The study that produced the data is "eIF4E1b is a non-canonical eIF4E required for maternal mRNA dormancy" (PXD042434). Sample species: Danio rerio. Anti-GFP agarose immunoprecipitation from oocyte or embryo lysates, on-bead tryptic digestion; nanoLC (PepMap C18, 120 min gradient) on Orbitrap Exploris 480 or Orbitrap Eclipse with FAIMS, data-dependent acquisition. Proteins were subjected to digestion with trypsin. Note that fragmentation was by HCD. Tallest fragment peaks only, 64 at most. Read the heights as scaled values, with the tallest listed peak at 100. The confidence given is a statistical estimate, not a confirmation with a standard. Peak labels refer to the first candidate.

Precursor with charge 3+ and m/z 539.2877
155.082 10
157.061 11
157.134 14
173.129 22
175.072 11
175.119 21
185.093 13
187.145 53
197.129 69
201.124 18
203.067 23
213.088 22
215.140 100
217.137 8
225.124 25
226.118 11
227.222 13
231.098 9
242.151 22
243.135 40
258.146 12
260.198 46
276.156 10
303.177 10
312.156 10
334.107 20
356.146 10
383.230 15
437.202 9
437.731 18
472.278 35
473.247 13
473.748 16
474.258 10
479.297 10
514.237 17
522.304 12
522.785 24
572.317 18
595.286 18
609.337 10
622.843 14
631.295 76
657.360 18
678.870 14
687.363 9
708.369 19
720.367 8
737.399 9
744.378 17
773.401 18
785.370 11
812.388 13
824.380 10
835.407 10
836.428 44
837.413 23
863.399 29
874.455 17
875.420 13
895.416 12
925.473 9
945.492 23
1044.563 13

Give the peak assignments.
215.140 a2, 225.124 b2-18, 243.135 b2, 260.198 y2, 437.731 y7(2+), 472.278 y4, 473.247 y8(2+), 522.785 y9(2+), 572.317 y10(2+), 609.337 y5, 622.843 y11(2+), 687.363 y12(2+), 720.367 y6-17, 737.399 y6, 874.455 y7, 945.492 y8, 1044.563 y9

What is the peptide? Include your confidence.
ELETVVAHQHPDLK (99%)

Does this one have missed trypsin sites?
Count: 0.

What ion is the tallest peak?
m/z 215.140, ion a2, the first 2 residues (EL), charge 1+, minus CO.

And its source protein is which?
BOS complex subunit ncln (ncln, Q6NZ07), residues 333 to 346.

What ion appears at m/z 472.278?
It is y4 at m/z 472.278: the last 4 residues (PDLK), charge 1+.